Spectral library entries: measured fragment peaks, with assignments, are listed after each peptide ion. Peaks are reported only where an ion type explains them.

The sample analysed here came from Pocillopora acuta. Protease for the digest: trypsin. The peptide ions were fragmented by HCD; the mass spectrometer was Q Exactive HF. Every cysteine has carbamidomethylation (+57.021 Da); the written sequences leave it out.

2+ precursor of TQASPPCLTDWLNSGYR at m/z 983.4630
(136.076 38) (imm. Y)
(157.098 7) (int(SP-CO))
(159.092 8) (imm. W)
(175.119 29) (y1)
(185.093 7) (int(SP))
(187.143 8) (int(LT-CO))
(197.128 11) (int(LT-H2O))
(215.139 9) (int(LT))
(228.134 9) (int(LN))
(230.114 28) (b2)
(301.151 13) (b3)
(596.278 8) (y5)
(684.308 8) (y11-NH3++)
(741.344 14) (y12++)
(789.873 100) (y13++)
(895.443 22) (y7)
(1010.467 8) (y8)
(1111.513 17) (y9)
(1224.612 14) (y10)
(1384.632 7) (y11)
(1481.692 22) (y12)
(1578.738 39) (y13)
Assignment confidence: firm

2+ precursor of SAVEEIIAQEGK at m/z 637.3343
(101.071 21) (imm. Q)
(102.055 28) (imm. E)
(129.102 74) (y1-H2O)
(130.087 14) (y1-NH3)
(131.081 43) (a2)
(147.113 44) (y1)
(159.076 86) (b2)
(201.123 28) (int(VE-CO))
(204.135 30) (y2)
(215.139 40) (int(EI-CO))
(229.117 47) (int(VE))
(243.133 44) (int(EI))
(258.145 47) (b3)
(259.093 18) (int(EE))
(315.167 19) (y3-H2O)
(333.177 27) (y3)
(358.161 28) (int(VEE))
(372.177 14) (int(EEI))
(387.190 19) (b4)
(443.222 12) (y4-H2O)
(444.208 23) (y4-NH3)
(461.234 30) (y4)
(488.236 13) (a5)
(516.226 22) (b5)
(532.273 100) (y5)
(628.330 16) (parent-H2O++)
(629.314 12) (b6)
(645.357 81) (y6)
(758.439 63) (y7)
(887.481 71) (y8)
(998.516 14) (y9-H2O)
(1016.526 80) (y9)
(1115.586 18) (y10)
Assignment confidence: firm

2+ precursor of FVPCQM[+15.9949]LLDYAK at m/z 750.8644
(120.081 67) (imm. F)
(129.102 28) (y1-H2O)
(130.086 13) (y1-NH3)
(136.076 27) (imm. Y)
(147.113 27) (y1)
(199.181 5) (int(LL-CO))
(200.139 4) (y2-H2O)
(201.123 5) (y2-NH3)
(218.150 19) (y2)
(219.149 75) (a2)
(227.175 4) (int(LL))
(229.117 4) (int(LD))
(230.096 16) (int(PC-CO))
(235.108 4) (int(YA))
(247.144 15) (b2)
(258.090 29) (int(PC))
(381.213 23) (y3)
(386.149 13) (int(PCQ))
(496.239 15) (y4)
(533.185 9) (int(PCQM[+15.9949]))
(579.269 12) (y9++)
(595.797 38) (y10-CH4SO++)
(609.326 10) (y5)
(619.285 6) (y10-NH3++)
(627.796 100) (y10++)
(646.267 13) (int(PCQM[+15.9949]L))
(722.408 9) (y6)
(759.350 9) (int(PCQM[+15.9949]LL))
(805.447 9) (y7-CH4SO)
(869.442 10) (y7)
(933.504 10) (y8-CH4SO)
(980.480 9) (y8-NH3)
(997.502 15) (y8)
(1093.538 10) (y9-CH4SO)
(1157.534 14) (y9)
(1190.588 28) (y10-CH4SO)
(1254.586 25) (y10)
Assignment confidence: firm

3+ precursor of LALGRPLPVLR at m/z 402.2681
(86.097 100) (imm. L/I)
(112.087 2) (imm. R-NH3)
(157.134 25) (a2)
(158.093 2) (y1-NH3)
(175.119 20) (y1)
(183.149 4) (int(PL-CO))
(185.129 12) (b2)
(211.144 4) (int(PL))
(242.666 2) (y4++)
(271.176 3) (y2-NH3)
(288.203 8) (y2)
(327.214 4) (int(LGR))
(387.274 5) (y3)
(398.253 2) (int(ALGR))
(454.297 12) (y8++)
(484.324 7) (y4)
(510.837 62) (y9++)
(546.356 60) (y10++)
(608.391 2) (b6)
(694.461 16) (y6)
(890.560 4) (y8-NH3)
(917.593 2) (b9)
Assignment confidence: firm